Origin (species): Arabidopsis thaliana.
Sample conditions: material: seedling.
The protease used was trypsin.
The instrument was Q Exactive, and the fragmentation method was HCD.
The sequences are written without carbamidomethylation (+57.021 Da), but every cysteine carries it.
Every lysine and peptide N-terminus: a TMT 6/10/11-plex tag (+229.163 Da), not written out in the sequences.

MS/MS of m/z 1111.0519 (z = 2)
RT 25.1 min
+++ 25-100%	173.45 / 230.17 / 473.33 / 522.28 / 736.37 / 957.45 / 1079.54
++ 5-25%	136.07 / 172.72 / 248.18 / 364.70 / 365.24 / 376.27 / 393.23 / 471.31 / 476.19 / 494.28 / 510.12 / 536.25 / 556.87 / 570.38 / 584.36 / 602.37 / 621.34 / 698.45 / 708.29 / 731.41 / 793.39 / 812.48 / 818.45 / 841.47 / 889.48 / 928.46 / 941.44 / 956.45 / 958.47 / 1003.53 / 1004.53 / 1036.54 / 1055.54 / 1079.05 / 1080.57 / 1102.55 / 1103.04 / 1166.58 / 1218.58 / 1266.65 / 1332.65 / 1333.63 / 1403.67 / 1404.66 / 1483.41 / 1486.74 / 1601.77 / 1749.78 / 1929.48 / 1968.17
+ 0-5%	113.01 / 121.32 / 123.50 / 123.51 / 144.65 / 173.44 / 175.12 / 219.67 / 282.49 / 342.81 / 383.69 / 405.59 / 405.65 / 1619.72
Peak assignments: 473.33 y2, 230.17 cleaved tag, 736.37 b4, 522.28 b2, 956.45 b6, 1055.54 b7, 818.45 y5, 1102.55 precursor-NH3++, 889.48 y6, 393.23 b1, 793.39 b5, 1166.58 y8, 928.46 a6, 621.34 b3, 376.27 y1, 1218.58 b8, 136.07 immonium Y, 584.36 y3-H2O, 602.37 y3, 1332.65 b9, 731.41 y4, 365.24 a1, 1404.66 b10 iso1, 1003.53 y7, 494.28 a2, 1403.67 b10, 1619.72 b12
Best match: YEVDGYVYNASEEPK, high
Modified residues: only the fixed ones
Mass error: -4.5 ppm
Share of listed intensity explained: 58%
Bonds covered: 14 of 14
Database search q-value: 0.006
Organism: Arabidopsis thaliana
Observed mass: 2220.089 Da
Order taken from the database: none